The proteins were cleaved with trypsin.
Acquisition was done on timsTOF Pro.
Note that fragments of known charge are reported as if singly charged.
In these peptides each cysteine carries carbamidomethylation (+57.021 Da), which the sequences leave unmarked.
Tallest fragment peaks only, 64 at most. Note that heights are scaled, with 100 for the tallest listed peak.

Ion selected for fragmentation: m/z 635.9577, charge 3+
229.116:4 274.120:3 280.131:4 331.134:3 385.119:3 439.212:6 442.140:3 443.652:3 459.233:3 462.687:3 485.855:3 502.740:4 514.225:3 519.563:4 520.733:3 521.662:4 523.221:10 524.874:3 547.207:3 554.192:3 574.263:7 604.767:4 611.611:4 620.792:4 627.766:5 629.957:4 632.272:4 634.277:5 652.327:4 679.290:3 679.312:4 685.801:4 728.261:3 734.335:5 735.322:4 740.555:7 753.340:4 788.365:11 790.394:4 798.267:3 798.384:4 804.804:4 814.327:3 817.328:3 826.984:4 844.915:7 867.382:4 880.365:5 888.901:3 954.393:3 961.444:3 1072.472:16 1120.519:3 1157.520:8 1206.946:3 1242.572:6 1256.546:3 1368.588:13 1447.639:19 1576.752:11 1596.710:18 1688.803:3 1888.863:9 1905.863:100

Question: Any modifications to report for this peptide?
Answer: No, none.

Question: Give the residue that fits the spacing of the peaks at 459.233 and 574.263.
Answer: The gap amounts to 115.030; the matching residue is aspartate (D) at residue mass 115.027.

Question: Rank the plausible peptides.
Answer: GCLKDIEEGDHNVEYK
Reliability: 0.99

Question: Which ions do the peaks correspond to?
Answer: y3 at 439.21; b4 at 459.23; b5 at 574.26; b11++ at 627.77; prec-H2O+++ at 629.96; y5 at 652.33; b13++ at 734.34; y13++ at 788.37; b7-H2O at 798.38; y14++ at 844.92; y8 at 961.44; y9-H2O at 1072.47; b12 at 1368.59; y12 at 1447.64; b14 at 1596.71; y14 at 1688.80; prec at 1905.86

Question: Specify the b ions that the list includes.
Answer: b4, b5, b11, b12, b13 and b14.

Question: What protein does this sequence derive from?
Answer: Four and a half LIM domains 4 (Fhl4, Q8CDC8), residues 102 to 117.

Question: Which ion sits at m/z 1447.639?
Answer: The peak at m/z 1447.639 belongs to y12, i.e. the last 12 residues (DIEEGDHNVEYK), charge 1+.

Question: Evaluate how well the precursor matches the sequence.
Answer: Theoretical m/z 635.9598; mass error -3.2 ppm.